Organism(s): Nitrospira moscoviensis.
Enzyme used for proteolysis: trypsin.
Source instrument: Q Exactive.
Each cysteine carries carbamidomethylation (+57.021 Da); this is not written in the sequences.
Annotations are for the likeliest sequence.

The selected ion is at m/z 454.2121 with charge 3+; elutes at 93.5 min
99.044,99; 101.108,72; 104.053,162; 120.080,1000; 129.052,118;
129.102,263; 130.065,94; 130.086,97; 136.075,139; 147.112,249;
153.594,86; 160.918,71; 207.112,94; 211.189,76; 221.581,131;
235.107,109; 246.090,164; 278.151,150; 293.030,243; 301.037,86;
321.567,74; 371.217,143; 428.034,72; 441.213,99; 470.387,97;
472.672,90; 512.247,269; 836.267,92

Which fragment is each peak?
y1 +K = 147.112; y2 +M = 278.151; y3 +Y = 441.213; y4 +A = 512.247; b2 +MN = 246.090; y1-H2O = 129.102; y1-NH3 = 130.086; internal AY-CO = 207.112; internal AY = 235.107; imm K = 101.108; imm M = 104.053; imm F = 120.080; imm Y = 136.075

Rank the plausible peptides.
{"MNVDEFLAYMK": 0.99}